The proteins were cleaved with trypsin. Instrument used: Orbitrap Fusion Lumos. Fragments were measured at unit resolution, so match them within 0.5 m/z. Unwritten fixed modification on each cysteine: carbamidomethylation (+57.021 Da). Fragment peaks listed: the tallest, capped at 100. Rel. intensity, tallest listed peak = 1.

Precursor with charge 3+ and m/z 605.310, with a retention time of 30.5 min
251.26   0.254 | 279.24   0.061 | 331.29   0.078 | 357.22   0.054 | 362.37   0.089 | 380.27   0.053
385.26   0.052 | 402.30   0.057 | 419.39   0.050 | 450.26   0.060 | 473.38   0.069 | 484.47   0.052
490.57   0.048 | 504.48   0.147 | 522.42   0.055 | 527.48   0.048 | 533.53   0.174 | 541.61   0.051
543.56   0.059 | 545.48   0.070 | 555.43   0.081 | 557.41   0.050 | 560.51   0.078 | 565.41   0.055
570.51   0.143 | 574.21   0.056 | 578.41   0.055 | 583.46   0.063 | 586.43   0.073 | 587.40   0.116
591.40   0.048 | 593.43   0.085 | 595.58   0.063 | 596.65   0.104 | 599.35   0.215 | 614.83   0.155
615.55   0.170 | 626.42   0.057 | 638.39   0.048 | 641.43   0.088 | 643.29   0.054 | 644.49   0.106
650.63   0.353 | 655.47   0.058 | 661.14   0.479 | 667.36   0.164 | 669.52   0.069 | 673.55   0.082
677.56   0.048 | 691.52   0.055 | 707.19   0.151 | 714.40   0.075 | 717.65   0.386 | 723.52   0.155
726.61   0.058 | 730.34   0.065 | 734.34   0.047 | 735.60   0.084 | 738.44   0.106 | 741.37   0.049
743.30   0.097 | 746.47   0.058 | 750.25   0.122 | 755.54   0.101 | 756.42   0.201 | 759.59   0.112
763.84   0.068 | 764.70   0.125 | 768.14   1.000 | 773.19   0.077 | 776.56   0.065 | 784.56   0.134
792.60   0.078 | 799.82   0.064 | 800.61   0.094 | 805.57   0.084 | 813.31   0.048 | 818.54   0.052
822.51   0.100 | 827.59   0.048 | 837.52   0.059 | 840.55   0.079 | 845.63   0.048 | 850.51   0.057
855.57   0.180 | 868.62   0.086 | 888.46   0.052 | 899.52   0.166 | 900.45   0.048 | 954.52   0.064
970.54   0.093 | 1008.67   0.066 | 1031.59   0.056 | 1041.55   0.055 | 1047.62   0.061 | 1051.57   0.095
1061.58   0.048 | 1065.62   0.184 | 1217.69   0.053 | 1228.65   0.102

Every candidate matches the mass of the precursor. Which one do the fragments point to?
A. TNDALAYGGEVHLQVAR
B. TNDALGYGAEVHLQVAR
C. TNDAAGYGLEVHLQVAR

(A)
Matched b and y ions per candidate: 18 for A, 15 for B and 15 for C.

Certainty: very high
Identified fragments: 473.38: y4, 723.52: y6 +HL, 362.37: y6²⁺, 822.51: y7 +V, 1008.67: y9 +GE, 1065.62: y10 +G, 533.53: y10²⁺, 650.63: y12²⁺ +AY, 707.19: y13²⁺ +L, 402.30: b4, 735.60: b14²⁺, 641.43: y12-H2O²⁺, 614.83: y11²⁺ or b12²⁺, 1228.65: y11 or b12, 599.35: parent-H2O³⁺